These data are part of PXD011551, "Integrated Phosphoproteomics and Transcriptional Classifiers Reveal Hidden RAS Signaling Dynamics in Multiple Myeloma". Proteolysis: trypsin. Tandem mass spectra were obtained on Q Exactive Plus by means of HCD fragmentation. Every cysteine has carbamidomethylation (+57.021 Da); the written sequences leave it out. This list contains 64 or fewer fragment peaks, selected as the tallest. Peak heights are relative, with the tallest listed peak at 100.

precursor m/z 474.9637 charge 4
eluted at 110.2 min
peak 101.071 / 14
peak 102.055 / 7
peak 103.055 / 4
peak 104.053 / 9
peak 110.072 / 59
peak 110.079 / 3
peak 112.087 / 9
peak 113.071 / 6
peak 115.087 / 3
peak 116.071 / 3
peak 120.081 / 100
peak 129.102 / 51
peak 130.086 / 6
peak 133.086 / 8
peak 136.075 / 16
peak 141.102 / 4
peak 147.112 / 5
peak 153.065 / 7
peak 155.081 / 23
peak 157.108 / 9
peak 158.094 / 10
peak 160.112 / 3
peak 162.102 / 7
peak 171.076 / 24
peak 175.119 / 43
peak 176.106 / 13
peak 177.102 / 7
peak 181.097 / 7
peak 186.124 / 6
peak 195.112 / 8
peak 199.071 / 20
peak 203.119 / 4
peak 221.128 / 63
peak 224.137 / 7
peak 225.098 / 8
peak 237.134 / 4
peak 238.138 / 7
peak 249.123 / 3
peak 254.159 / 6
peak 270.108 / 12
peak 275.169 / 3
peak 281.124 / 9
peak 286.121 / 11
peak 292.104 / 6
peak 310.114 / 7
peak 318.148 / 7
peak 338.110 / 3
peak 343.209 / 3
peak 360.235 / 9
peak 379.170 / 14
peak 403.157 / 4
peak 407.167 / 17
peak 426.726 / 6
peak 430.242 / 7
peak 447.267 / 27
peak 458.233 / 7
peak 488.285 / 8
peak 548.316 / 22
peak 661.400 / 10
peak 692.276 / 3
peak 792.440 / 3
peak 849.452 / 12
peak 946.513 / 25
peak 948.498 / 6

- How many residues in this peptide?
  It contains 17 residues.

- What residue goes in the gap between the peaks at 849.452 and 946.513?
  The gap equals 97.061 and corresponds to proline (P), which has a residue mass of 97.053.

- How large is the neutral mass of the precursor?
  In daltons, 1895.826, from (m/z − 1.00728) × 4.

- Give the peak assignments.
  175.119 -> y1, 360.235 -> y3, 447.267 -> y4, 224.137 -> y4²⁺, 548.316 -> y5, 661.400 -> y6, 792.440 -> y7, 849.452 -> y8, 946.513 -> y9, 249.123 -> b2, 157.108 -> y1-H2O, 158.094 -> y1-NH3, 343.209 -> y3-NH3, 430.242 -> y4-NH3, 318.148 -> b3-H3PO4, 221.128 -> a2, 155.081 -> internal PG, 186.124 -> internal GK, 270.108 -> internal PGD, 286.121 -> internal PGM, 310.114 -> internal GDH, 407.167 -> internal PGDH, 102.055 -> immonium E, 104.053 -> immonium M, 110.072 -> immonium H, 112.087 -> immonium R-NH3, 120.081 -> immonium F

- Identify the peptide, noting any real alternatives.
  TFS(+79.97)EPGDHPGMLTSGKR
ID confidence: 98%

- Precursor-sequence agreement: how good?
  Referenced to the computed m/z of 474.9632, the error is +1.0 ppm.

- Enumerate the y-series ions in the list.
  y1, y3, y4, y5, y6, y7, y8 and y9.

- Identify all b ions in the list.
  b2.

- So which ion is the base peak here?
  Peak at m/z 120.081, assigned immonium F: the immonium ion of phenylalanine.